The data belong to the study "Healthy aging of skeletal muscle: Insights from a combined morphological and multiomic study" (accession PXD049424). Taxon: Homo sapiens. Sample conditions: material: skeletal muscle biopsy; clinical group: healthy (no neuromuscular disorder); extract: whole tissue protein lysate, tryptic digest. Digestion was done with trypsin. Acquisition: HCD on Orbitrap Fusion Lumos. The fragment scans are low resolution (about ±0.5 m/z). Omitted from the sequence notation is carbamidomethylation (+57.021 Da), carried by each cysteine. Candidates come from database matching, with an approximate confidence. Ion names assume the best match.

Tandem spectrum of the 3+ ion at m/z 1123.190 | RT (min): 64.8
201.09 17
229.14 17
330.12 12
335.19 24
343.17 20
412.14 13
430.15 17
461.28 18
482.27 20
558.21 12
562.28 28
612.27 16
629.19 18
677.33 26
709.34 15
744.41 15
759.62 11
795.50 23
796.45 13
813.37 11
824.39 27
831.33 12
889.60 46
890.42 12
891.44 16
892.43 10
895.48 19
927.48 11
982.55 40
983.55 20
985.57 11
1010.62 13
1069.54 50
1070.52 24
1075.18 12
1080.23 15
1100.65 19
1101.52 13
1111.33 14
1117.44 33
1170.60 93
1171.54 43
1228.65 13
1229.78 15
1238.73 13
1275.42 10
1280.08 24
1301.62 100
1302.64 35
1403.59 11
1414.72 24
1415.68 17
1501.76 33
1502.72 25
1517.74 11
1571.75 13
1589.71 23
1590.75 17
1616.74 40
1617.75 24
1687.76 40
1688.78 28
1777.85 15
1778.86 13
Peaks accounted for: {"335.19": "y(3)", "482.27": "y(4)", "709.34": "y(6)", "985.57": "y(8)", "1100.65": "y(9)", "1228.65": "y(10)", "1517.74": "y(12)", "759.62": "y(12)^2", "1777.85": "y(14)", "889.60": "y(14)^2", "982.55": "y(16)^2", "1238.73": "y(20)^2", "1080.23": "y(27)^3", "430.15": "b(4)", "744.41": "b(7)", "891.44": "b(8)", "1403.59": "b(12)", "1589.71": "b(14)", "795.50": "b(14)^2", "1229.78": "y(20)-18^2", "1010.62": "b(9)-18", "412.14": "b(4)-18 or y(7)^2", "892.43": "b(8) isotope", "1101.52": "y(9) isotope", "1590.75": "b(14) isotope", "1778.86": "y(14) isotope"}
Candidate: KPFGNSLFHMEDGEPYCEKDYINLFSTK at M+1 - strong, 90%
Modifications: only the fixed ones
Elemental formula: C152H220N36O47S2
Bond coverage: 13 of 27
Protein: LIM domain-binding protein 3 (LDB3, O75112)
Observed mass: 3366.548 Da (M+1 peak)
Residues the ladder does not order: P2-G4, N5-L7, H9-D12, G13-E14, P15-Y16, C17-E18, Y21-I22, N23-L24, S26-K28